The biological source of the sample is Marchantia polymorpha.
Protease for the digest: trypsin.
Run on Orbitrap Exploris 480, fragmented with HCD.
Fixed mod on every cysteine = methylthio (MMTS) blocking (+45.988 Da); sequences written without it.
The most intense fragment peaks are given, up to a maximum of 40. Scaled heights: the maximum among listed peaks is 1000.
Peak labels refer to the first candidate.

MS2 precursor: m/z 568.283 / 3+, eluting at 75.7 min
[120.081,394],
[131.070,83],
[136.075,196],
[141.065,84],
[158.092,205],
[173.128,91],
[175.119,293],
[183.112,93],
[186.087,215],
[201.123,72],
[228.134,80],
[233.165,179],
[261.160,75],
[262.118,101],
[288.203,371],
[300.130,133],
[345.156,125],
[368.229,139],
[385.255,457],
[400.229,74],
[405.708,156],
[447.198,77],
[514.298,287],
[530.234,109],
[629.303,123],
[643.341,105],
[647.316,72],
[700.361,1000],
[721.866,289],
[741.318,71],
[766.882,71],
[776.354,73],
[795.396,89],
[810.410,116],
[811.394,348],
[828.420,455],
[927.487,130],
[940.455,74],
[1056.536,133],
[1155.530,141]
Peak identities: y1 +R (175.119) | y2 +L (288.203) | y3 +P (385.255) | y4 +E (514.298) | y5 +E (643.341) | y6 +G (700.361) | y7 +Q (828.420) | y8 +V (927.487) | y9 +E (1056.536) | b2 +NA (186.087) | b3 +N (300.130) | b4 +F (447.198) | b6 +TV (647.316) | b7 +E (776.354) | y3-NH3 (368.229) | y7-H2O (810.410) | y7-NH3 (811.394) | y7-H2O²⁺ (405.708) | b5-H2O (530.234) | b6-H2O (629.303) | a2 (158.092) | int. TV-CO (173.128) | int. TV-H2O (183.112) | int. TV (201.123) | int. VQ (228.134) | int. NF (262.118) | imm. F (120.081)
Possible peptides:
1) NANFTVEVQGEEPLR [0.99]
Calculated mass: 1701.8322 Da | Explained intensity: 79% | Bonds covered: 12 of 14 | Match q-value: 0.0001 | Source protein: Methylcrotonoyl-CoA carboxylase subunit alpha, mitochondrial (AXG93_3437s1140, A0A176W0T2) | Protein positions: 623-637 | Protein's organism: Marchantia polymorpha | Order not fixed by the main ion series: N1-A2, T5-V6